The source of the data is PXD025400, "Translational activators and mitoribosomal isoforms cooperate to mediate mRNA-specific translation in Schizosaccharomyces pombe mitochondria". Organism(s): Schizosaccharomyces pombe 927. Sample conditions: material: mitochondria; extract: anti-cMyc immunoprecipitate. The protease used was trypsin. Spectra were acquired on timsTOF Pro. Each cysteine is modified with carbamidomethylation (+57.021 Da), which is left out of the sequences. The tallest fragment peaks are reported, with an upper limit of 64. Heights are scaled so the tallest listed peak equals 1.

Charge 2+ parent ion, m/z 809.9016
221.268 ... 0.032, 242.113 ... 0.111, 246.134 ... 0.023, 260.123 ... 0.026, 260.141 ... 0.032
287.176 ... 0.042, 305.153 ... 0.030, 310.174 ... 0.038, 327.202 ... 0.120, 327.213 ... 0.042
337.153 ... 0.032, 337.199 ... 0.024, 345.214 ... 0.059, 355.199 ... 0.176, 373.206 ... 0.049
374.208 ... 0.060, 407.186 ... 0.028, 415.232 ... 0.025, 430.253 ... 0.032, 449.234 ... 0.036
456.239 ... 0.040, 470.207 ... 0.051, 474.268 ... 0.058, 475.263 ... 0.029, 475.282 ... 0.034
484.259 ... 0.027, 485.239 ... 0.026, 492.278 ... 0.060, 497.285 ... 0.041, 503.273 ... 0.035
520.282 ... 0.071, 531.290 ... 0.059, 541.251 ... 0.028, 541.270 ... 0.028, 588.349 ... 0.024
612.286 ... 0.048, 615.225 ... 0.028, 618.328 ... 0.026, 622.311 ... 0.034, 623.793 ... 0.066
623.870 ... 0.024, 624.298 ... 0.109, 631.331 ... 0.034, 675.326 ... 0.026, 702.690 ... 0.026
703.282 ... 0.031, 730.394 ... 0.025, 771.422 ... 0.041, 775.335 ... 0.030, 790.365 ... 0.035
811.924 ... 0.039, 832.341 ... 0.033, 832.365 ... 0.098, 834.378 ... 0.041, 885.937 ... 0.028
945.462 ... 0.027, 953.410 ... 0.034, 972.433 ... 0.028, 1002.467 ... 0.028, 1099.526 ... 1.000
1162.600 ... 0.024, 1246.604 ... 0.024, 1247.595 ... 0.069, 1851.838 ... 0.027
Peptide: ATSLFPGLGYAACYK 99%
Formula: C75H111N17O21S | Calculated mass: 1617.7861 Da | Error: +1.6 ppm | Intensity explained: 53% | Backbone bonds with an ion: 11 of 14 | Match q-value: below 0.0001 | From protein: Uncharacterized mitochondrial carrier C1682.09c (SPCC1682.09c, O74439) | Observed mass: 1617.789 Da | Order taken from the database: A1-S3, Y14-K15
Peak labels: 1099.526 is y10, 355.199 is b4-H2O, 242.113 is b3-H2O, 832.365 is y7, 520.282 is b5, 623.793 is y11(2+), 345.214 is a4, 470.207 is y3, 373.206 is b4, 612.286 is y5, 310.174 is y2, 775.335 is y6, 541.251 is y4, 1002.467 is y9, 945.462 is y8, 260.123 is b3, 415.232 is internal-LFPG, 1246.604 is y11